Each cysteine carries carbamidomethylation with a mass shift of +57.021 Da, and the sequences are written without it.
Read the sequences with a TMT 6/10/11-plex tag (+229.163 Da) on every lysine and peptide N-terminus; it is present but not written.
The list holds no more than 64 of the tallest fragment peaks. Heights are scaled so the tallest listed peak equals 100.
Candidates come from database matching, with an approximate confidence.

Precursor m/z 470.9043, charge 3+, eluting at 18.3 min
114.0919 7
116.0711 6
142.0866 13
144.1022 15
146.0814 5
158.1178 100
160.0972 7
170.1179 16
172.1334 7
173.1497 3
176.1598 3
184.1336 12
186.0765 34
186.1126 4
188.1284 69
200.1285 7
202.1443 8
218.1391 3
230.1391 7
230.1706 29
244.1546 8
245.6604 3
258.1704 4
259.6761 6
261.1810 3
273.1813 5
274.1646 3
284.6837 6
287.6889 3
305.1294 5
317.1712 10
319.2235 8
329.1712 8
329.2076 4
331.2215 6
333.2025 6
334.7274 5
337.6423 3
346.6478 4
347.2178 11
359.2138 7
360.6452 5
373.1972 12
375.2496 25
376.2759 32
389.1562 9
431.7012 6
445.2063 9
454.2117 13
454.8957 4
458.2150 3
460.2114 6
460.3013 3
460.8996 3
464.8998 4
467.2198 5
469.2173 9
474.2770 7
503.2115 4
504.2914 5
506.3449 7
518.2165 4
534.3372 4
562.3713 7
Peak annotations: no ion series assigned
Putative peptide: no confident match
Measured neutral mass: 1409.691 Da

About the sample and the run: The specimen is from Mus musculus. Sample conditions: strain: C57BL/6 background; material: tibialis anterior muscle; health: mixed: healthy and Duchenne muscular dystrophy models; time: 16 weeks of age; multiplexed genotypes: wild type, mdx, mdx52 (3 mice each); fraction: IEF fraction 53. The proteins had been digested by trypsin. MS2 spectra: HCD, acquired on Q Exactive.